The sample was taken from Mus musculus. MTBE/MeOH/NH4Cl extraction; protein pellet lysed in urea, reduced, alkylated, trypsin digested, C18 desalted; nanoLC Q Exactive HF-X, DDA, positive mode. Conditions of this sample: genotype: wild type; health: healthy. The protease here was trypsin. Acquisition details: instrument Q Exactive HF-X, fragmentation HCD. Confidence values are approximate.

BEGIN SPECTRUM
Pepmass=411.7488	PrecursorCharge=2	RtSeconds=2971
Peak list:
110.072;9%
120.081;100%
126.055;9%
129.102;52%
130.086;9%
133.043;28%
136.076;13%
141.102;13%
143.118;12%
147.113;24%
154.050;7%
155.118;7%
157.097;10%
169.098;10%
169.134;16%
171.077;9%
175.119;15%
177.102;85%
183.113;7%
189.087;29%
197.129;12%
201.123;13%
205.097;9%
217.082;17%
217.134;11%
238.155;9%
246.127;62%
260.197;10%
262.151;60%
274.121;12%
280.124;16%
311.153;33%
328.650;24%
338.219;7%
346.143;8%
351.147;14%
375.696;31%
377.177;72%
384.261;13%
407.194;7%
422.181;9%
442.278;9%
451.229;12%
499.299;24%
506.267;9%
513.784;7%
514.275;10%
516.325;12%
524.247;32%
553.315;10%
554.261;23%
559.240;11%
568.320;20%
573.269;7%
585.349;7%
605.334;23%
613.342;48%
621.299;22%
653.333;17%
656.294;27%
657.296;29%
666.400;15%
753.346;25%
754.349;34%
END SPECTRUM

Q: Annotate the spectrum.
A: 120.081 = Imm-F, 129.102 = a2, 147.113 = y1, 666.400 = y5, 157.097 = b2, 553.315 = y4, 130.086 = y1-NH3

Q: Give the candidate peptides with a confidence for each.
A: GVLMFKK (high)
Probably mixed in: SRVVGNPFDSR, charge 3, m/z 411.88; its peaks: 175.119 = y1, 262.151 = y2, 377.177 = y3, 442.278 = b4, 499.299 = b5, 524.247 = y4, 613.342 = b6, 621.299 = y5